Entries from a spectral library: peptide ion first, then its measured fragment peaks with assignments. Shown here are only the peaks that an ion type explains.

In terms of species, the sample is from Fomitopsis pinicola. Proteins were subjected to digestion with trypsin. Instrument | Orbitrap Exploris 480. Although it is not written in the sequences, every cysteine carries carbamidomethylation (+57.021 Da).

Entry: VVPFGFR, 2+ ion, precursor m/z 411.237
(120.081 44) "F immonium"
(171.149 87) "a(2)"
(175.119 15) "y(1)"
(199.145 18) "b(2)"
(312.168 57) "y(5) 2+"
(379.210 45) "y(3)"
(526.277 89) "y(4)"
(623.329 100) "y(5)"
Assignment confidence: firm, 98%

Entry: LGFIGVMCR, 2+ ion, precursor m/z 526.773
(120.081 100) "F immonium"
(175.118 16) "y(1)"
(318.183 16) "b(3)"
(622.279 61) "y(5)"
(735.359 28) "y(6)"
(939.454 14) "y(8)"
Assignment confidence: firm, 99%

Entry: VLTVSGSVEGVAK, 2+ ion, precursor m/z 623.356
(129.103 49) "y(1)-H2O"
(185.165 58) "a(2)"
(201.124 17) "y(2)-NH3"
(213.160 34) "b(2)"
(218.149 22) "y(2)"
(296.197 35) "b(3)-H2O"
(314.208 21) "b(3)"
(374.242 21) "y(4)"
(503.284 19) "y(5)"
(746.405 48) "y(8)"
(833.440 100) "y(9)"
(932.507 29) "y(10)"
(1033.551 41) "y(11)"
Assignment confidence: firm, 99%